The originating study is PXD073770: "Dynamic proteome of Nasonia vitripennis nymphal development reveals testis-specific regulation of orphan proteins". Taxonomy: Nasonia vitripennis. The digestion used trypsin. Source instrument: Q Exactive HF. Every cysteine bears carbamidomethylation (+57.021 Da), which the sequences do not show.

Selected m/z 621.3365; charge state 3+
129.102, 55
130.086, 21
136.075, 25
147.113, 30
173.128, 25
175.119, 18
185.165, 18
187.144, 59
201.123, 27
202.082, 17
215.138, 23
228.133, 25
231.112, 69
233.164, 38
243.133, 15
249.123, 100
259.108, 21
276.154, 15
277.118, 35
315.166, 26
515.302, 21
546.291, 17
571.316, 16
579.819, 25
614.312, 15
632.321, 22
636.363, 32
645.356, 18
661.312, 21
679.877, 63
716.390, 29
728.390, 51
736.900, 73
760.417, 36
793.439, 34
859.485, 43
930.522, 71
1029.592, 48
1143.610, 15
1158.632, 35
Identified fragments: [(147.113, "y1"), (276.154, "y2"), (632.321, "y5"), (760.417, "y6"), (859.485, "y7"), (930.522, "y8"), (1029.592, "y9"), (515.302, "y9^2+"), (1158.632, "y10"), (579.819, "y10^2+"), (636.363, "y11^2+"), (679.877, "y12^2+"), (736.900, "y13^2+"), (793.439, "y14^2+"), (277.118, "b2"), (129.102, "y1-H2O"), (130.086, "y1-NH3"), (614.312, "y5-H2O"), (259.108, "b2-H2O"), (249.123, "a2"), (173.128, "internal SL-CO"), (201.123, "internal SL"), (202.082, "internal NS"), (215.138, "internal LE-CO"), (228.133, "internal LN"), (243.133, "internal LE"), (315.166, "internal LNS")]
Peptide matches: {"EFLNSLEVAVKENIEK": "99%"}
PTMs: none
Formula: C83H136N20O28
Calculated mass: 1860.9833 Da
Error: +2.3 ppm
Explained intensity: 71%
Bond coverage: 12 of 15
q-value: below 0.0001
Taxon: Nasonia vitripennis
Order not fixed by the main ion series: E1-F2, E12-I14